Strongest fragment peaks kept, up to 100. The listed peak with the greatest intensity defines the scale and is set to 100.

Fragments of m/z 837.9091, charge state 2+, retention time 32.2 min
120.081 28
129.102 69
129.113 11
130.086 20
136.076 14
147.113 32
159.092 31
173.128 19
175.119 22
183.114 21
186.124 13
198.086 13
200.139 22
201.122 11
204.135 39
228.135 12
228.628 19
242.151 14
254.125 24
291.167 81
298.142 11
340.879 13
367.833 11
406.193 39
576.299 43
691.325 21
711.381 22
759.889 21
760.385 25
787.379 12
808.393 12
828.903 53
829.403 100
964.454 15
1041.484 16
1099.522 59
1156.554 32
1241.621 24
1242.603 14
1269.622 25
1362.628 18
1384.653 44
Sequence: [+42.0106]-NRPTSISWDGLDSGK
Confidence: long shot, 30%
Fragment ions: y1 at 147.11, y2 at 204.14, y3 at 291.17, y4 at 406.19, y6 at 576.30, y7 at 691.33, y14(2+) at 759.89, b6 at 711.38, b9 at 1099.52, b10 at 1156.55, b11 at 1269.62, b12 at 1384.65, y1-H2O at 129.10, y1-NH3 at 130.09, y2-H2O at 186.12, precursor-H2O(2+) at 828.90, precursor-NH3(2+) at 829.40, internal SI-CO at 173.13, internal SI-H2O at 183.11, internal SI at 201.12, imm R at 129.11, imm W at 159.09, y14(2+) M+1 at 760.39

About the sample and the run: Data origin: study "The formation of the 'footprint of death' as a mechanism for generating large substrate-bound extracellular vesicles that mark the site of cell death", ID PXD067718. The material is from Homo sapiens. Sample details: strain: A431; treatment: BH3-mimetic cocktail (ABT-737 plus S63845); dose: 2.5 µM ABT-737, 0.5 µM S63845. The digesting enzyme was trypsin. MS instrument: Orbitrap Eclipse | fragmentation: HCD.